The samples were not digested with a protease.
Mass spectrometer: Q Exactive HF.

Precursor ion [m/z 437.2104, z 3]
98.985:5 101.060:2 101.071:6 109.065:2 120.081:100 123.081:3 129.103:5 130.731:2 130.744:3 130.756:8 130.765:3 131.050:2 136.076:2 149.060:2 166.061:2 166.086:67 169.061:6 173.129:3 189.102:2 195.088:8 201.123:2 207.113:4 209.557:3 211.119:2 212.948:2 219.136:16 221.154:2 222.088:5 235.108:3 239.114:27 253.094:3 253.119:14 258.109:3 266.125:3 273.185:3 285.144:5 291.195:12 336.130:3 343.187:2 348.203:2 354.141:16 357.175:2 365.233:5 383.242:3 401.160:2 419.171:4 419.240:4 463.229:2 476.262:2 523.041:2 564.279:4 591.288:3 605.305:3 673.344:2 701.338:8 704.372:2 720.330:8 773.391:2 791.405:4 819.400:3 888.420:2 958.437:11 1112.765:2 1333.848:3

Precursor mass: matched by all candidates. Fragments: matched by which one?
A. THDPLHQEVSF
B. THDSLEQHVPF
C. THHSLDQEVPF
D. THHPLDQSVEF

A - THDPLHQEVSF. Totals of matched b and y ions: 7 for A, 3 for B, 2 for C and 3 for D.

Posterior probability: 0.99
Ion assignments: 166.086 = y1 | 253.119 = y2 | 239.114 = b2 | 354.141 = b3 | 564.279 = b5 | 701.338 = b6 | 958.437 = b8 | 235.108 = y2-H2O | 336.130 = b3-H2O | 211.119 = a2 | 673.344 = a6 | 253.094 = int. HD | 258.109 = int. QE | 266.125 = int. HQ | 348.203 = int. PLH | 357.175 = int. QEV | 463.229 = int. HDPL | 476.262 = int. PLHQ | 605.305 = int. PLHQE | 704.372 = int. PLHQEV | 101.071 = imm(Q) | 120.081 = imm(F)